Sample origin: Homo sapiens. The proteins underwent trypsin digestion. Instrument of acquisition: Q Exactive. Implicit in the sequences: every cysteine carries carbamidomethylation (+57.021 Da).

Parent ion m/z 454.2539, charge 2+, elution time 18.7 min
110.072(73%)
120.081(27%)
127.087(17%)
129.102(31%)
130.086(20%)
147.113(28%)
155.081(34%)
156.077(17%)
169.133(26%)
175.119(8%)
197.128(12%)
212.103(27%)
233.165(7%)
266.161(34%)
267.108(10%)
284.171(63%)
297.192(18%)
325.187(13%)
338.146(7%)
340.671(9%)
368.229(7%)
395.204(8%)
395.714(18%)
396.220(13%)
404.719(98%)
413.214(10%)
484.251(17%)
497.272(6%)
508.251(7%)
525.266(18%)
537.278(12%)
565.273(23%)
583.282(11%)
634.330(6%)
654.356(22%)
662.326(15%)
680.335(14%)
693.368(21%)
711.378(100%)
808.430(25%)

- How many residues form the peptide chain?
  The peptide has 9 residues.

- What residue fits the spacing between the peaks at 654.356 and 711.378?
  Gap 57.022: glycine (G), residue mass 57.021.

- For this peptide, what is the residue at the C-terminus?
  Lysine, written K.

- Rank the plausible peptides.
  VPGGLAEHK (confidence 0.99)

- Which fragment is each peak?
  {"110.072": "immonium H", "127.087": "PG-CO internal", "129.102": "y1-H2O", "130.086": "y1-NH3", "147.113": "y1", "155.081": "PG internal", "169.133": "a2", "197.128": "b2", "212.103": "PGG internal", "266.161": "y2-H2O", "267.108": "EH internal", "284.171": "y2", "325.187": "PGGL internal", "338.146": "AEH internal", "395.204": "y3-H2O", "395.714": "y8-H2O 2+", "404.719": "y8 2+", "413.214": "y3", "484.251": "y4", "525.266": "PGGLAE internal", "654.356": "y6", "693.368": "y7-H2O", "711.378": "y7", "808.430": "y8"}

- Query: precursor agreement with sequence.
  Against the calculated m/z of 454.2534, the error is +1.0 ppm.

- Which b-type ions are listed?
  b2.

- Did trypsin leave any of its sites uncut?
  The peptide contains none.